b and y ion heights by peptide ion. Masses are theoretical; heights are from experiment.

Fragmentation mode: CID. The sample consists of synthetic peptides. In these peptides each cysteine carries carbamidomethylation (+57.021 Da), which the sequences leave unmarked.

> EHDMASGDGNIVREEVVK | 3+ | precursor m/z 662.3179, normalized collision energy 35
246.181, 22 "y2"
257.092, 1 "b4++"
267.109, 52 "b2"
302.171, 1 "y5++"
336.126, 10 "b6++"
345.250, 23 "y3"
380.222, 5 "y6++"
382.136, 34 "b3"
422.151, 3 "b8++"
429.756, 13 "y7++"
474.292, 19 "y4"
486.298, 16 "y8++"
513.176, 32 "b4"
543.319, 14 "y9++"
564.225, 8 "b11++"
571.830, 255 "y10++"
584.213, 32 "b5"
603.335, 9 "y5"
613.759, 24 "b12++"
657.854, 92 "y12++"
671.245, 3 "b6"
691.810, 15 "b13++"
701.370, 660 "y13++"
736.889, 700 "y14++"
756.331, 8 "b14++"
759.436, 6 "y6"
802.409, 341 "y15++"
820.852, 30 "b15++"
843.294, 38 "b8"
858.504, 11 "y7"
859.923, 999 "y16++"
870.386, 37 "b16++"
919.921, 33 "b17++"
928.452, 12 "y17++"
971.588, 5 "y8"
1014.358, 8 "b10"
1085.631, 6 "y9"
1127.442, 2 "b11"
1142.653, 5 "y10"
1226.511, 2 "b12"
1257.680, 2 "y11"
1314.701, 2 "y12"

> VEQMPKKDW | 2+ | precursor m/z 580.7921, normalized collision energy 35
205.097, 319 "y1"
229.118, 233 "b2"
320.124, 127 "y2"
337.187, 22 "y5++"
357.177, 527 "b3"
357.186, 527 "b6++"
402.707, 13 "y6++"
448.219, 186 "y3"
466.737, 672 "y7++"
478.747, 716 "b8++"
488.217, 419 "b4"
531.258, 401 "y8++"
585.270, 5 "b5"
673.367, 999 "y5"
713.365, 244 "b6"
804.407, 345 "y6"
841.460, 262 "b7"
932.466, 150 "y7"
956.487, 281 "b8"
1061.508, 11 "y8"

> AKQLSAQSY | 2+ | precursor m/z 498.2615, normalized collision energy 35
182.081, 196 "y1"
200.139, 105 "b2"
264.661, 2 "b5++"
269.113, 381 "y2"
300.179, 3 "b6++"
328.198, 44 "b3"
364.208, 9 "b7++"
397.172, 203 "y3"
407.725, 105 "b8++"
441.282, 999 "b4"
462.743, 17 "y8++"
468.209, 224 "y4"
528.314, 264 "b5"
555.241, 804 "y5"
599.351, 222 "b6"
668.325, 70 "y6"
727.410, 381 "b7"
796.384, 185 "y7"
814.442, 268 "b8"
924.479, 7 "y8"

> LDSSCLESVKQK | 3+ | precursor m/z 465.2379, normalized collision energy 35
138.089, 2 "y2++"
147.113, 3 "y1"
202.137, 4 "y3++"
229.118, 118 "b2"
251.671, 1 "y4++"
275.171, 3 "y2"
295.187, 17 "y5++"
316.150, 9 "b3"
359.708, 8 "y6++"
403.182, 8 "b4"
403.266, 8 "y3"
416.250, 14 "y7++"
496.266, 34 "y8++"
502.335, 3 "y4"
539.782, 37 "y9++"
563.213, 3 "b5"
583.298, 999 "y10++"
589.367, 13 "y5"
624.300, 12 "b11++"
640.811, 228 "y11++"
676.297, 2 "b6"
718.409, 6 "y6"
805.340, 2 "b7"
831.493, 1 "y7"
892.372, 1 "b8"
991.440, 1 "b9"
991.524, 1 "y8"
1119.535, 1 "b10"

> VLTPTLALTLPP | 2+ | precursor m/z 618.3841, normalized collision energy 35
213.123, 573 "y2"
213.160, 573 "b2"
314.207, 46 "b3"
326.207, 31 "y3"
411.260, 7 "b4"
427.255, 48 "y4"
512.308, 41 "b5"
540.339, 390 "y5"
611.376, 51 "y6"
625.392, 112 "b6"
696.429, 417 "b7"
724.460, 22 "y7"
809.513, 114 "b8"
825.508, 10 "y8"
910.561, 50 "b9"
922.561, 104 "y9"
1023.608, 999 "y10"
1023.645, 999 "b10"
1120.698, 10 "b11"

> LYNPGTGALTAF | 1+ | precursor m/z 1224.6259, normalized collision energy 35
391.198, 5 "b3"
451.255, 9 "y4"
488.250, 4 "b4"
522.292, 1 "y5"
545.272, 5 "b5"
579.314, 7 "y6"
646.320, 28 "b6"
680.361, 19 "y7"
703.341, 25 "b7"
737.383, 23 "y8"
774.378, 99 "b8"
834.436, 999 "y9"
887.462, 244 "b9"
948.479, 240 "y10"
988.510, 265 "b10"
1059.547, 758 "b11"
1111.542, 5 "y11"